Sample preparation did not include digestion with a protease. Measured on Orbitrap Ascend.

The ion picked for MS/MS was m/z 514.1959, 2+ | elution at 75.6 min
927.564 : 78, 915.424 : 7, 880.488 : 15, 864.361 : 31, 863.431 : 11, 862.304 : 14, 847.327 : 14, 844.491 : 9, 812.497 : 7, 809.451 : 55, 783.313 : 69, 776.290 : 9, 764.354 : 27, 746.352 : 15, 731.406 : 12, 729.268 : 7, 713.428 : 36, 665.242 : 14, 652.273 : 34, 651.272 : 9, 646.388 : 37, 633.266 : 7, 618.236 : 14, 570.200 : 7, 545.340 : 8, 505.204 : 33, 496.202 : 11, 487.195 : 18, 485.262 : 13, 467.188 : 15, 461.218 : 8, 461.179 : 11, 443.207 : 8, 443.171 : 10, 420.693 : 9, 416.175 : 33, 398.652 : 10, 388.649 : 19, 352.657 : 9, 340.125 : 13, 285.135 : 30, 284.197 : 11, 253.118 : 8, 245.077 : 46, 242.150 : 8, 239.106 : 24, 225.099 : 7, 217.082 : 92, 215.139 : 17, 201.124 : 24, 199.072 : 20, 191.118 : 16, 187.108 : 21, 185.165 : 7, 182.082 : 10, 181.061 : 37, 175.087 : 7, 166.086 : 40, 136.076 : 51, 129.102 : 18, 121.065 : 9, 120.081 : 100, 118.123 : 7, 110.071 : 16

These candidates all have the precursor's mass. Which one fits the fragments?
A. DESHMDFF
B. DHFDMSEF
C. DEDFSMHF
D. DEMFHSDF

(D)

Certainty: 0.98
Matched peaks:
110.07  imm H
120.08  imm F
166.09  y1+
217.08  a2+
245.08  b2+
340.13  HSD internal
416.18  MFH internal
487.20  y4-H2O+
505.20  y4+
652.27  y5+
729.27  b6-H2O+
783.31  y6+
862.30  b7+